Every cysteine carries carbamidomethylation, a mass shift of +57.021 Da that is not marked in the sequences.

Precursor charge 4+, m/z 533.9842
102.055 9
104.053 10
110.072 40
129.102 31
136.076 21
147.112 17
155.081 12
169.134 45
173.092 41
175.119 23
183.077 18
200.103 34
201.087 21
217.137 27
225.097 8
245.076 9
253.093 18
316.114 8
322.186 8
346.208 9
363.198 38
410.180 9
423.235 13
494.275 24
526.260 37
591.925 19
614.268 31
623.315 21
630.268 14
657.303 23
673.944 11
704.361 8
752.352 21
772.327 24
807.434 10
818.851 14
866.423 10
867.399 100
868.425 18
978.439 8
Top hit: LMDHGQSHPDDKDMYSTR
Match confidence: confident, 99%
Mods: none
Monoisotopic mass: 2131.9051 Da
Mass error: +1.2 ppm
Intensity explained: 40%
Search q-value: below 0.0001
From protein: MICOS complex subunit Mic27 (Apool, Q78IK4)
Protein positions: 247-264
Precursor neutral mass: 2131.908 Da
Residues the ladder does not order: G5-H8, P9-K12, S16-T17
What each peak is: {"175.119": "y1", "363.198": "y3", "526.260": "y4", "657.303": "y5", "772.327": "y6", "614.268": "y10++", "818.851": "y14++", "591.925": "y15+++", "630.268": "y16+++", "673.944": "y17+++", "217.137": "a2", "410.180": "internal-HGQS", "104.053": "imm(M)", "110.072": "imm(H)", "136.076": "imm(Y)"}

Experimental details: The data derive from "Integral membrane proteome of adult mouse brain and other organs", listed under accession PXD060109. The sample under study is from Mus musculus. Experimental condition: genotype: wild type; material: intestine; extract: integral membrane fraction (carbonate-extracted); time: adult. Proteolysis: trypsin.